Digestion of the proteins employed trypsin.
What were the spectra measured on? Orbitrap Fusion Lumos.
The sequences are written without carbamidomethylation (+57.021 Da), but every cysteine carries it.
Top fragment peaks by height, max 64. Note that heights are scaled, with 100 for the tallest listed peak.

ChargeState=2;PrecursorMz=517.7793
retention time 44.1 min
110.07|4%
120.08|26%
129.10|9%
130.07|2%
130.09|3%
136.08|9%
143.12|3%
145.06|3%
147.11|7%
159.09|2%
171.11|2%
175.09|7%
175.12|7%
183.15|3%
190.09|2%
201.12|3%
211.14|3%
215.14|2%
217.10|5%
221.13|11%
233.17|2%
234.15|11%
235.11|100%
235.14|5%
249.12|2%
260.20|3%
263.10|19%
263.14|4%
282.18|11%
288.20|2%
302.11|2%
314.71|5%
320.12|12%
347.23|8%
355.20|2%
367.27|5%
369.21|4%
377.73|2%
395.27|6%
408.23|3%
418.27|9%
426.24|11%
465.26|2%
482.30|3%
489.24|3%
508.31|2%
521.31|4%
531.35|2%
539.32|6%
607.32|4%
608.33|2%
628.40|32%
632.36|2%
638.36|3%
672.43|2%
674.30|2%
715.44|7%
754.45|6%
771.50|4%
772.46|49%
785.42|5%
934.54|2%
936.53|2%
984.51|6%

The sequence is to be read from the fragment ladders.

The precursor appears at m/z 517.7793 with charge 2+; its neutral mass is 1033.544 Da.

y series, read from the C-terminus, starting from water plus a proton (19.018):
y1 147.11: +128.09 = K
y2 234.15: +87.04 = S
y3 347.23: +113.08 = L/I
y4 418.27: +71.04 = A
y5 531.35: +113.08 = L/I
y6 628.40: +97.05 = P
y7 715.44: +87.04 = S
y8 772.46: +57.02 = G
Final y -> MH+: 262.09 = a gap, perhaps D + F, or M + M

b fragments, read from the N-terminus, starting with one proton (1.007):
b2 263.10: +262.09 = a gap, perhaps D + F, or M + M
b3 320.12: +57.02 = G

Partial sequence: <262.09>GSPLALSK. I and L are not distinguished.

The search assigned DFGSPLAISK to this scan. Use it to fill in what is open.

The gap of 262.09 is DF, calculated 262.095.
Its calculated mass is 1033.544 Da, and the precursor gives 1033.544.

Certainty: firm, 99%
Annotation: 120.08 imm. F, 129.10 y1-H2O, 130.09 y1-NH3, 145.06 int GS, 147.11 y1, 183.15 int PL-CO, 201.12 int IS, 211.14 int PL, 234.15 y2, 235.11 a2, 263.10 b2, 282.18 int PLA, 302.11 b3-H2O, 314.71 y6(2+), 320.12 b3, 347.23 y3, 355.20 int GSPL, 369.21 int SPLA, 377.73 y8-H2O(2+), 395.27 int PLAI, 418.27 y4, 482.30 int PLAIS, 531.35 y5, 628.40 y6, 715.44 y7, 754.45 y8-H2O, 772.46 y8